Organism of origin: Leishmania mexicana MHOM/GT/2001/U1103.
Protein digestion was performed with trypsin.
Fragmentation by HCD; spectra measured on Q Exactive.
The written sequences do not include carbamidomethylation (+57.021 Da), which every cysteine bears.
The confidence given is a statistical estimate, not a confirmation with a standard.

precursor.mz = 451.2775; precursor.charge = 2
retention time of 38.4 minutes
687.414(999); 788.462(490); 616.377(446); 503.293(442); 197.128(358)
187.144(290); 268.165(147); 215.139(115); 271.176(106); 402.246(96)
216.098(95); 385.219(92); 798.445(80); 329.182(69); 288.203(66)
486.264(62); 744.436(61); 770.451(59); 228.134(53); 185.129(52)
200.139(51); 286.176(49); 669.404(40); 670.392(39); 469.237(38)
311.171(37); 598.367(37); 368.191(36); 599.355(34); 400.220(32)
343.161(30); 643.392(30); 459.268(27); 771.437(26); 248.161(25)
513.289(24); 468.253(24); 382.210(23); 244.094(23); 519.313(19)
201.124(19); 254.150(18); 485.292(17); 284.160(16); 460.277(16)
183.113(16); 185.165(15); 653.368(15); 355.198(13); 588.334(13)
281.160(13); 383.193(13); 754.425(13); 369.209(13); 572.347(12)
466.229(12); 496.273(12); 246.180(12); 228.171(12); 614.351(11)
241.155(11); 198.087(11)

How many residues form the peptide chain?
The peptide has 8 residues.

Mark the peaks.
y2 (288.203), y3 (402.246), y4 (503.293), y5 (616.377), y6 (687.414), y7 (788.462), b2 (215.139), b3 (286.176), b6 (614.351), y2-NH3 (271.176), y3-NH3 (385.219), y4-NH3 (486.264), y5-H2O (598.367), y5-NH3 (599.355), y6-H2O (669.404), y6-NH3 (670.392), y7-H2O (770.451), y7-NH3 (771.437), b2-H2O (197.128), b3-H2O (268.165), a2 (187.144), internal AL (185.129), internal TN-H2O (198.087), internal NL-CO (200.139), internal TN (216.098), internal NL (228.134), internal LTN-H2O (311.171), internal LTN (329.182), internal ALTN (400.220)

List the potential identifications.
LTALTNLR
Posterior probability: 0.99

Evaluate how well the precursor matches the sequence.
m/z (calc) = 451.2769; error = +1.3 ppm.

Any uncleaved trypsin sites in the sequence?
No.

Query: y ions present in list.
y2, y3, y4, y5, y6 and y7.

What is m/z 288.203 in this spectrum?
mz=288.203; ion=y2; description=the last 2 residues (LR), charge 1+